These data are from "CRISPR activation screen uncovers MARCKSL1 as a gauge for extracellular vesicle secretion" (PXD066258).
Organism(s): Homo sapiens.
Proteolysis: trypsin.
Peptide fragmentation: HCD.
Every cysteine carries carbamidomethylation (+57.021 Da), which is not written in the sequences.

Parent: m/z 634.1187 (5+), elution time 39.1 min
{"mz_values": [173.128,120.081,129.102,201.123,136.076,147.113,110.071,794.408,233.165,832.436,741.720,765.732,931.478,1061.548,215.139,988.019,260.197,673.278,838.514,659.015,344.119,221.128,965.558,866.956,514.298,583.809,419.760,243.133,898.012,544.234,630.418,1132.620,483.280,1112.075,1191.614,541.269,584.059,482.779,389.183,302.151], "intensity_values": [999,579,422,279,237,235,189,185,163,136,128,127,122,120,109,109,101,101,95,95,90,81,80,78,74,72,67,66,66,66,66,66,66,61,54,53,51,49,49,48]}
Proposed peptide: SLGGNDELSATFLEMKGHFYMHAGSLLLK
Assignment confidence: 99%
Modified residues: none; Monoisotopic mass: 3165.5627 Da; Precursor mass error: -1.8 ppm; Backbone bonds with an ion: 14 of 28; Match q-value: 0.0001; Neutral mass: 3165.557 Da
Ion assignments:
  110.071 immonium H
  120.081 immonium F
  129.102 y1-H2O
  136.076 immonium Y
  147.113 y1
  173.128 a2
  201.123 b2
  215.139 internal EL-CO
  243.133 internal EL
  260.197 y2
  344.119 internal GGND
  389.183 internal EMK
  419.760 y8++
  544.234 b6
  630.418 y6
  659.015 y17+++
  673.278 b7
  741.720 y19+++
  794.408 y21+++
  838.514 y8
  866.956 y15++
  931.478 y16++
  988.019 y17++
  1061.548 y18++
  1112.075 y19++
  1132.620 y10